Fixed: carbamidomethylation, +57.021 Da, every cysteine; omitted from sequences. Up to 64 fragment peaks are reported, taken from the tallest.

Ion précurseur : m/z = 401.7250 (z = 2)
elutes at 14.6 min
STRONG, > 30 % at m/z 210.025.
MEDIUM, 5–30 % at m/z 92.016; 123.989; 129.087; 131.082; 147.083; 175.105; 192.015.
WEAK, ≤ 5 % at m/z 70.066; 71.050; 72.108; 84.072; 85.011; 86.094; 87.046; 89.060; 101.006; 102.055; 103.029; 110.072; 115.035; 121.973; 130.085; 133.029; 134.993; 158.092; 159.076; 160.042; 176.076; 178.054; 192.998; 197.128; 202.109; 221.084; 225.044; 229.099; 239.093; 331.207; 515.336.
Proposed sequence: SAEIAGVR
Chance of being right: 65%
Lower-ranked matches: TGELINR (confidence 25%)
Measured neutral mass: 801.435 Da
Ions assigned, assuming the first:
131.082  a2
86.094  imm. L/I
159.076  b2
158.092  y1-17
102.055  imm. E
331.207  y3
515.336  y5

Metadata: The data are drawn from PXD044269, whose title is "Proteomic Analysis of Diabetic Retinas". The biological source of the sample is Mus musculus. The proteins underwent trypsin digestion. The measurements were made on LTQ Orbitrap Velos.